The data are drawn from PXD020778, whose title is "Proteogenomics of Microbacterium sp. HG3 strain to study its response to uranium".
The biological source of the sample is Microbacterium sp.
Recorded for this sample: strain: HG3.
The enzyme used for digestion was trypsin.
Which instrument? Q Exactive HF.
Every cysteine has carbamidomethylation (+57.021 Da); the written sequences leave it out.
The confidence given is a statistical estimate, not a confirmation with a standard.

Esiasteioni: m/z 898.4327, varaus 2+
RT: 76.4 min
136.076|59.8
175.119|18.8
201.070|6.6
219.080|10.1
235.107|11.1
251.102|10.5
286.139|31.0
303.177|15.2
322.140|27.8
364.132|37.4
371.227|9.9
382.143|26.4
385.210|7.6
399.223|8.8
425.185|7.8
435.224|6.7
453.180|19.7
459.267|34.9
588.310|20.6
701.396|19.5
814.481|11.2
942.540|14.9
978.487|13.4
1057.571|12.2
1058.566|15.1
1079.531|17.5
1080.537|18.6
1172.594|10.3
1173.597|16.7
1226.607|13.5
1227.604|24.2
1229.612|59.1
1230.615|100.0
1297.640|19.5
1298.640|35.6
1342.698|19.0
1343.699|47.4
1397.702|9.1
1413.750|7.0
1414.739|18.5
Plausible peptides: {"MSYALGDDQLLEGVQR picked at isotope +1": 0.85, "another sequence or form": 0.15}
Molecular formula: C76H123N21O27S
Monoisotopic mass: 1793.8618 Da
Fragment annotation:
136.08,imm Y
175.12,y1
201.07,b2-H2O
219.08,b2
235.11,internal YA
251.10,internal SY
286.14,internal LGD
303.18,y2
322.14,internal SYA
364.13,b3-H2O
382.14,b3
399.22,internal LEGV
425.19,a4
435.22,internal SYAL
453.18,b4
459.27,y4
588.31,y5
701.40,y6
814.48,y7
942.54,y8
1057.57,y9
1058.57,y9 M+1
1172.59,y10
1173.60,y10 M+1
1229.61,y11
1230.62,y11 M+1
1342.70,y12
1343.70,y12 M+1